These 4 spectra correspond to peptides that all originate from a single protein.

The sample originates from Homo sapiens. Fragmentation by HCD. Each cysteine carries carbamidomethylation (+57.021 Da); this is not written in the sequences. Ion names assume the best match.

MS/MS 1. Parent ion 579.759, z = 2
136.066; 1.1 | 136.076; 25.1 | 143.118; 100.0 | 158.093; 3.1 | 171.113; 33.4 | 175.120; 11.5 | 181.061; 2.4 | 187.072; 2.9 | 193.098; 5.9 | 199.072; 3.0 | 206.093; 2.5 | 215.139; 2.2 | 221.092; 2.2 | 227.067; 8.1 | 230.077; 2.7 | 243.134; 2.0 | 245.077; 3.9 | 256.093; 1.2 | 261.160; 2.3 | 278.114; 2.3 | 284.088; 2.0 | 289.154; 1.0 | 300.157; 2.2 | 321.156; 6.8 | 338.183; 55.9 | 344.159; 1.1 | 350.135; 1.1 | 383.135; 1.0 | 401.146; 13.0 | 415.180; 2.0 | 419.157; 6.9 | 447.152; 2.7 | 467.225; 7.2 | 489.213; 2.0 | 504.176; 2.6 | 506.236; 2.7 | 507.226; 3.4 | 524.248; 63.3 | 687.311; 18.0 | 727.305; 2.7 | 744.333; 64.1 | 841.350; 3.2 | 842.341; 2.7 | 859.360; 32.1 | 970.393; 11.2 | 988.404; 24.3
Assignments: 136.076: Y immonium | 143.118: a(2) | 158.093: y(1)-NH3 | 171.113: b(2) | 175.120: y(1) | 187.072: internal GE | 193.098: internal GY-CO | 215.139: internal LE-CO | 221.092: internal GY | 227.067: internal ED-H2O | 243.134: internal LE | 245.077: internal ED | 278.114: internal GYG | 300.157: b(3) | 321.156: y(2)-NH3 | 338.183: y(2) | 344.159: y(5)++ | 350.135: internal YGE | 415.180: b(4) | 467.225: y(3) | 506.236: y(4)-H2O | 507.226: y(4)-NH3 | 524.248: y(4) | 687.311: y(5) | 727.305: y(6)-NH3 | 744.333: y(6) | 841.350: y(7)-H2O | 842.341: y(7)-NH3 | 859.360: y(7) | 970.393: y(8)-H2O | 988.404: y(8)
Potential peptides:
1) GLEDGYGEYR: secure

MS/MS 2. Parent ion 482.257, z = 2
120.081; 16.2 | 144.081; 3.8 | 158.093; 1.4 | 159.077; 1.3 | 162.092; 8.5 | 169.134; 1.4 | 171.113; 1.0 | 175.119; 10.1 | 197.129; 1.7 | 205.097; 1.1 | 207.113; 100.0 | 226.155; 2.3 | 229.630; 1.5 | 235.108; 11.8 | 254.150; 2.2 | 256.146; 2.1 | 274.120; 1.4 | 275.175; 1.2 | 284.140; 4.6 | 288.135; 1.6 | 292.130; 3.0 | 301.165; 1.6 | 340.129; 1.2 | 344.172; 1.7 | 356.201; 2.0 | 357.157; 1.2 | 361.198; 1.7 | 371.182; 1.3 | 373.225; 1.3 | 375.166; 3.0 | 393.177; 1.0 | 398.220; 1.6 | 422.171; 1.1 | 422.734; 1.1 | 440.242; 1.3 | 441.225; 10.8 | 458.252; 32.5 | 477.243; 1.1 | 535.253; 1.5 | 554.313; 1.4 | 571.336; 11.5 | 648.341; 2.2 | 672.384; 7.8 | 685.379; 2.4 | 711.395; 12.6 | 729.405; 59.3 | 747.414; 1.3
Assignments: 120.081: F immonium | 158.093: y(1)-NH3 | 159.077: internal GT | 175.119: y(1) | 205.097: internal FG | 207.113: a(2) | 235.108: b(2) | 256.146: internal PW-CO | 274.120: b(3)-H2O | 284.140: internal PW | 292.130: b(3) | 344.172: y(2)-NH3 | 356.201: y(6)-H2O++ | 361.198: y(2) | 375.166: b(4)-H2O | 393.177: b(4) | 440.242: y(3)-H2O | 441.225: y(3)-NH3 | 458.252: y(3) | 554.313: y(4)-NH3 | 571.336: y(4) | 672.384: y(5) | 711.395: y(6)-H2O | 729.405: y(6)
Potential peptides:
1) SFGTLPWR: secure

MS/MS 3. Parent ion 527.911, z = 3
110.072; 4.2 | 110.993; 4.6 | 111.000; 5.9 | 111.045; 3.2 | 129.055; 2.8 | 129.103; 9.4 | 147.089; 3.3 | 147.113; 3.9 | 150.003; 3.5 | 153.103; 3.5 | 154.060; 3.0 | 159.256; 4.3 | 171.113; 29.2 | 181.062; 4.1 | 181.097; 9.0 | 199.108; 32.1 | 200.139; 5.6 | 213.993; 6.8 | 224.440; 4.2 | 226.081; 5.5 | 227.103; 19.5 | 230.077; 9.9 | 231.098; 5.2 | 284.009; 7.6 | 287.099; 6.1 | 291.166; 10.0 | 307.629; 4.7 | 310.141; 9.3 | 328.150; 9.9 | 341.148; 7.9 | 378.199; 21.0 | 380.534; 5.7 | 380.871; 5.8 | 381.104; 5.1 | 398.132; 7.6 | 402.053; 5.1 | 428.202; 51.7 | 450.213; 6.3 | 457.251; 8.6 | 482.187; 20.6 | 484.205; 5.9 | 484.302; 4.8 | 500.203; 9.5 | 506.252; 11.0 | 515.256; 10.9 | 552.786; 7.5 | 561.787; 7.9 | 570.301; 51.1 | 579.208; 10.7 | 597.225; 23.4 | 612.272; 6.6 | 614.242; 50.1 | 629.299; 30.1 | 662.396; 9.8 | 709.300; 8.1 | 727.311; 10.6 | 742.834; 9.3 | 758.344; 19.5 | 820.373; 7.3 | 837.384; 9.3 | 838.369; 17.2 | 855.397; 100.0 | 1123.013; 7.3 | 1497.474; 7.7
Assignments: 110.072: H immonium | 129.103: y(1)-H2O | 147.113: y(1) | 171.113: a(2) | 181.097: b(2)-H2O | 199.108: b(2) | 227.103: internal PE | 230.077: internal DN | 231.098: internal TE | 287.099: internal GDN | 291.166: y(3) | 310.141: b(3)-H2O | 328.150: b(3) | 341.148: internal PEN | 378.199: y(4) | 428.202: y(8)++ | 482.187: b(5)-H2O | 500.203: b(5) | 515.256: y(5) | 612.272: y(6)-NH3 | 614.242: b(6) | 629.299: y(6) | 709.300: b(14)-H2O++ | 742.834: y(14)++ | 758.344: y(7) | 837.384: y(8)-H2O | 838.369: y(8)-NH3 | 855.397: y(8)
Potential peptides:
1) PTEGDNLPENHSGSK: secure

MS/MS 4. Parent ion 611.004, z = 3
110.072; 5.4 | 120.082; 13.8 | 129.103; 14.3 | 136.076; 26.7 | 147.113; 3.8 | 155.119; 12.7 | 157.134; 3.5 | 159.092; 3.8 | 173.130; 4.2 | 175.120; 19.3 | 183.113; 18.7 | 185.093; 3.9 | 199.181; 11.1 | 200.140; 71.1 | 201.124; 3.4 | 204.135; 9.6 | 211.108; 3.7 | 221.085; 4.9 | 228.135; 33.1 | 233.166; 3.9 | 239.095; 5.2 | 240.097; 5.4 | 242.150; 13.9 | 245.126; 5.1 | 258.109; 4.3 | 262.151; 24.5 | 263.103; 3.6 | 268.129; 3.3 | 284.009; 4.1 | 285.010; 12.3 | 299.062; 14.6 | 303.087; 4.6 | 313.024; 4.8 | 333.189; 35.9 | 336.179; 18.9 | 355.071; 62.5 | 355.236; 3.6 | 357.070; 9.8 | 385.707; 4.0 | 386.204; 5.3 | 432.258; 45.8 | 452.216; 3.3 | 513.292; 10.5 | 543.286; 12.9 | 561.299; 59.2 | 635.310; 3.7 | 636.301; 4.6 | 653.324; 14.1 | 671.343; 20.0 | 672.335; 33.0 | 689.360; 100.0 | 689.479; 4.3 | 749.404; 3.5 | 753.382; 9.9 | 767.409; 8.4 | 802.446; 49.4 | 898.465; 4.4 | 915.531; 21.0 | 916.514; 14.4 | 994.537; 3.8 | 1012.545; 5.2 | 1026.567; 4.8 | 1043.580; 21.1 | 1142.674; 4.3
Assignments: 173.130: internal TV-CO | 175.120: y(1) | 183.113: internal TV-H2O | 200.140: a(2) | 201.124: internal TV | 211.108: b(2)-NH3 | 228.135: b(2) | 240.097: internal QE-H2O | 242.150: internal QL | 245.126: y(2)-NH3 | 258.109: internal QE | 262.151: y(2) | 268.129: b(3)-NH3 | 333.189: y(3) | 336.179: y(6)-H2O++ | 355.236: internal QLL | 386.204: b(4) | 432.258: y(4) | 513.292: y(9)-H2O++ | 543.286: y(5)-H2O | 561.299: y(5) | 671.343: b(7)-H2O | 672.335: y(6)-NH3 | 802.446: y(7) | 898.465: b(9)-H2O | 915.531: y(8) | 1012.545: b(10)-NH3 | 1026.567: y(9)-NH3 | 1043.580: y(9)
Potential peptides:
1) NLGTTTTVQLLQEVASR: secure

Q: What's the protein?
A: Alsin (ALS2, Q96Q42).